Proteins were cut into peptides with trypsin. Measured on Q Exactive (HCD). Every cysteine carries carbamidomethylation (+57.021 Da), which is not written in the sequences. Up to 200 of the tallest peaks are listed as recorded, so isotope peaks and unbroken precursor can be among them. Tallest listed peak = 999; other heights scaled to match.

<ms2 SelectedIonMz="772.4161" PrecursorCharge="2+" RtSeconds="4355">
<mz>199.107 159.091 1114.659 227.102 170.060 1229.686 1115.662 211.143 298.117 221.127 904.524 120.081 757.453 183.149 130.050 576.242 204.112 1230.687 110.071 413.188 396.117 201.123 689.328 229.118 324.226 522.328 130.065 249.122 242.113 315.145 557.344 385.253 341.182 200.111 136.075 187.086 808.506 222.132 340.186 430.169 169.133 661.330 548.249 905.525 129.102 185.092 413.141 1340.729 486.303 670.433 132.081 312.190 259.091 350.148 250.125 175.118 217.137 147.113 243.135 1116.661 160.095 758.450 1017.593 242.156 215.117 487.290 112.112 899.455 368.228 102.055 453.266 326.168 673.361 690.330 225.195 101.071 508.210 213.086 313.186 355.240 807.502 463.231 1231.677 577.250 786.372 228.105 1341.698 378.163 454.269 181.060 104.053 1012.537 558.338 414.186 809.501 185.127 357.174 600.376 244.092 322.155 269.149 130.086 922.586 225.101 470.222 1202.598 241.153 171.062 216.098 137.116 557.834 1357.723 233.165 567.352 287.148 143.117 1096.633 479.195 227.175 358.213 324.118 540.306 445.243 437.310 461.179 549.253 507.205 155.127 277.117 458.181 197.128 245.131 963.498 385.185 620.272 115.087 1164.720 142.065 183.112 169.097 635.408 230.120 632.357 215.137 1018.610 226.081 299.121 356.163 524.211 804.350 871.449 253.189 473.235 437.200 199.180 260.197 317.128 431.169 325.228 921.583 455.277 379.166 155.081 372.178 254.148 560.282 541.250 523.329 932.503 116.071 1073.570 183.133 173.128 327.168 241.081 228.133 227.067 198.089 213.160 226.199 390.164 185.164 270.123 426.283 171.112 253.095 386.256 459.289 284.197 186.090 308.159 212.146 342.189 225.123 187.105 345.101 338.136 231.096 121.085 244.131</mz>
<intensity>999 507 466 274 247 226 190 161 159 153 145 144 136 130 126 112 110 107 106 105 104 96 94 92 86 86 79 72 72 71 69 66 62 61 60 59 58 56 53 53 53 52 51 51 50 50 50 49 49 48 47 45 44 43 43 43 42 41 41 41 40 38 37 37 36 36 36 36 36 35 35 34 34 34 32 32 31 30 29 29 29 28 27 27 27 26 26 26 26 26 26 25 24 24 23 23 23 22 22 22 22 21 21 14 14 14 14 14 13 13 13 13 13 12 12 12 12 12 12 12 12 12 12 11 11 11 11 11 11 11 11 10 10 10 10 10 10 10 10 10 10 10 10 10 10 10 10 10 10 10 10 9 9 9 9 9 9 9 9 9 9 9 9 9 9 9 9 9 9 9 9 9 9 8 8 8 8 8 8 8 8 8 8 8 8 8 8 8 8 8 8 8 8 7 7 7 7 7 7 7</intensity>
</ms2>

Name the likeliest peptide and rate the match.
WQDPIFSLATPLR
Estimated confidence: firm, 99%
Other candidates: none found

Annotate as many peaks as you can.
- y1 +R, 175.118
- y3 +PL, 385.253
- y4 +T, 486.303
- y5 +A, 557.344
- y7 +SL, 757.453
- y8 +F, 904.524
- y10 +PI, 1114.659
- y10(2+), 557.834
- y11 +D, 1229.686
- b2 +WQ, 315.145
- b3 +D, 430.169
- y3-NH3, 368.228
- y5-NH3, 540.306
- y12-NH3, 1340.729
- b2-NH3, 298.117
- b3-NH3, 413.141
- a2, 287.148
- int TPL, 312.190
- int DPI, 326.168
- int PIF, 358.213
- int PIFS, 445.243
- int DPIF, 473.235
- immonium Q, 101.071
- immonium F, 120.081
- immonium W, 159.091
- immonium F+i, 121.085
- immonium W+i, 160.095
- b2-NH3+i, 299.121
- y3+i, 386.256
- b3+i, 431.169
- y7+i, 758.450
- y8+i, 905.525
- y10+i, 1115.662
- y10+2i, 1116.661
- y11+i, 1230.687

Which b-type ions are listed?
b2 and b3.

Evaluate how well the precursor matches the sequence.
Computed m/z 772.4170, giving -1.2 ppm error.

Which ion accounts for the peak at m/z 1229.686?
The ion y11 gives the peak at m/z 1229.686; it corresponds to the last 11 residues (DPIFSLATPLR), charge 1+.